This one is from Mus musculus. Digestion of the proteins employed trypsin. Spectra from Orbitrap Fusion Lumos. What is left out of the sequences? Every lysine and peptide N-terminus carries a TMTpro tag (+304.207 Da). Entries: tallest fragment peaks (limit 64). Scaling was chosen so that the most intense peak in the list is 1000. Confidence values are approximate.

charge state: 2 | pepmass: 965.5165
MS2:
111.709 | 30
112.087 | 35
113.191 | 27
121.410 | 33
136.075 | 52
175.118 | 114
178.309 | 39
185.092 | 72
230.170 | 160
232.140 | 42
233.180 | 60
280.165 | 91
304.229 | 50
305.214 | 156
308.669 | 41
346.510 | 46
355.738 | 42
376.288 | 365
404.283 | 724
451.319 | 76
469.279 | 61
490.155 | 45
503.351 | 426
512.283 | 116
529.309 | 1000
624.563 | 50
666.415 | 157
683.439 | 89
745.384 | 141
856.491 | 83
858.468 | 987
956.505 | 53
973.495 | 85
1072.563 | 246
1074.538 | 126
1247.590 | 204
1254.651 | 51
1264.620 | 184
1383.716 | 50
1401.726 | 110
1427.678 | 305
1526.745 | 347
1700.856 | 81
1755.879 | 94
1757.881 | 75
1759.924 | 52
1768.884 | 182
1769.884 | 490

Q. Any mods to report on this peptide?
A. Yes, specifically oxidation to kynurenine on W4.

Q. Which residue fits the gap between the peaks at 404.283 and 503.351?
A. The gap comes to 99.068. The residue that fits is valine (V), residue mass 99.068.

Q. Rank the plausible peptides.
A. VVYW[+3.9949]TDISEPSIGR (90%)

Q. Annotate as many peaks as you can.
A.
175.118  y1
232.140  y2
529.309  y5
745.384  y7
858.468  y8
973.495  y9
1074.538  y10
1264.620  y11
1427.678  y12
1526.745  y13
404.283  b1
503.351  b2
666.415  b3
856.491  b4
1072.563  b6
1401.726  b9
512.283  y5-NH3
1247.590  y11-NH3
1383.716  b9-H2O
376.288  a1
956.505  precursor-H2O^2+
185.092  int. PS
112.087  R-NH3 immonium
136.075  Y immonium
305.214  cleaved tag

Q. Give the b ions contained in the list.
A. b1, b2, b3, b4, b6 and b9.

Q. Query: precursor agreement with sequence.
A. The expected m/z is 965.5157, making the error +0.8 ppm.

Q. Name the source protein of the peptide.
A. Nidogen-1 (Nid1, P10493), residues 989 to 1002.